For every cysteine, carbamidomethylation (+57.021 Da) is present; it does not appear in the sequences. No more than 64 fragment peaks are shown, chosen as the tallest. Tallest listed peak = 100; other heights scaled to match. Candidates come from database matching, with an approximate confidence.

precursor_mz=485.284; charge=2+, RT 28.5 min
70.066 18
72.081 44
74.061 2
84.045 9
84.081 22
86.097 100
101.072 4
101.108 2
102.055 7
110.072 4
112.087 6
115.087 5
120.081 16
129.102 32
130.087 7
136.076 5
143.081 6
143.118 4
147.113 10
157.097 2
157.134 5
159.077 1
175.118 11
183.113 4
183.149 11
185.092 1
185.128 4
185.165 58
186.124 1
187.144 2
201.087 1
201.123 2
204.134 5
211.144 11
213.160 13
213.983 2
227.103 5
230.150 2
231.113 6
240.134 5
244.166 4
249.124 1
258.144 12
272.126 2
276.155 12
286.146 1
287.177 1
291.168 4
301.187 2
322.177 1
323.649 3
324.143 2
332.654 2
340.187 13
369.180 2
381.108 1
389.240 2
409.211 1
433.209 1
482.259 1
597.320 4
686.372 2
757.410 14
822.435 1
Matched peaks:
- 147.113: y1 +K
- 276.155: y2 +E
- 389.240: y3 +I
- 686.372: y6 +AEP
- 757.410: y7 +A
- 213.160: b2 +VI
- 129.102: y1-H2O
- 130.087: y1-NH3
- 258.144: y2-H2O
- 597.320: y5-H2O
- 185.165: a2
- 115.087: AA-CO internal
- 143.081: AA internal
- 157.134: IA-CO internal
- 183.149: PI-CO internal
- 185.128: IA internal
- 201.087: AE internal
- 211.144: PI internal
- 227.103: EP internal
- 272.126: AAE internal
- 322.177: EPI-H2O internal
- 340.187: EPI internal
- 369.180: AAEP internal
- 70.066: imm P
- 72.081: imm V
- 84.045: imm E-H2O
- 84.081: imm K-NH3
- 86.097: imm L/I
- 101.108: imm K
- 102.055: imm E
Plausible peptides:
#1 VIAAEPIEK (0.95)
Share of listed intensity explained: 80%
From protein: Acyl-coenzyme A dehydrogenase (SAMN04488557_4122, A0A1I7NWQ1)
Neutral mass: 968.553 Da
Order not fixed by the main ion series: V1-I2, A4-P6

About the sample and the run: The sample comes from Hyphomicrobium sp. MC8b. The sample was digested using trypsin. Tandem mass spectra were obtained on Q Exactive HF.